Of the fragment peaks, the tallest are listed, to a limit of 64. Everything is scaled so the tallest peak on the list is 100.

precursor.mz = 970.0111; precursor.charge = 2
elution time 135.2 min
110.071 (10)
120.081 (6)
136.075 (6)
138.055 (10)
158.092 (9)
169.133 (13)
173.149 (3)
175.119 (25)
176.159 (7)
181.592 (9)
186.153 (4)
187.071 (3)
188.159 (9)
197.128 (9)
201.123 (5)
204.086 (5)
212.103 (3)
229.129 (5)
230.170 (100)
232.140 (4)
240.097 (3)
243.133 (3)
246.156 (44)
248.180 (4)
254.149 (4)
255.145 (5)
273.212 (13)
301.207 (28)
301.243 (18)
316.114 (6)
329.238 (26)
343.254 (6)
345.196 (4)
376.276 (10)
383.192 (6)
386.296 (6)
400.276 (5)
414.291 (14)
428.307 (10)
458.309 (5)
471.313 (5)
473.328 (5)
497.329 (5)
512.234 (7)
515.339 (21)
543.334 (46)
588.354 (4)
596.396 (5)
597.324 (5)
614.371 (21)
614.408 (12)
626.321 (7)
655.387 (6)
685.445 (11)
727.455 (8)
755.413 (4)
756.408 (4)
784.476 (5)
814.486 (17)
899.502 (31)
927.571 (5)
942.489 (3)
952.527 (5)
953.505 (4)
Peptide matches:
- [TMT6plex]-ALTVAELTQQM[Oxidation]FDAR (99%)
Molecular formula: C81[13C]4H140N21[15N]O27S
Backbone bonds with an ion: 9 of 14
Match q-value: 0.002
Protein match: Tubulin beta chain (TUBB1, A0A8D0SK42)
Location: 283-297
Residues whose order the peaks leave open: T8-D13
Fragment matches: 230.17 [intact tag] | 246.16 [y2] | 301.21 [b1] | 175.12 [y1] | 515.34 [b3] | 814.49 [b6] | 414.29 [b2] | 273.21 [a1] | 614.41 [b4] | 685.45 [b5] | 158.09 [y1-NH3] | 386.30 [a2] | 120.08 [imm F] | 927.57 [b7] | 229.13 [y2-NH3] | 497.33 [b3-H2O] | 596.40 [b4-H2O]

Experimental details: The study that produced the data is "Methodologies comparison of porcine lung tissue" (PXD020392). The sample analysed here came from Sus scrofa domesticus. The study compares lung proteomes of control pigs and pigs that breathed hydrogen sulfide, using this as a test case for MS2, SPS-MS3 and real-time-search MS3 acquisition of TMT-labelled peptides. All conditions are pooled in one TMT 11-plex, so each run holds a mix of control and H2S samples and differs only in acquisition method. Recorded for this sample: material: lung tissue; tmt mix: control and hydrogen sulfide inhalation lung samples; fraction: fraction 4. The proteins were cleaved with trypsin. Mass spectrometer: Orbitrap Fusion Lumos. Fragmentation method: HCD.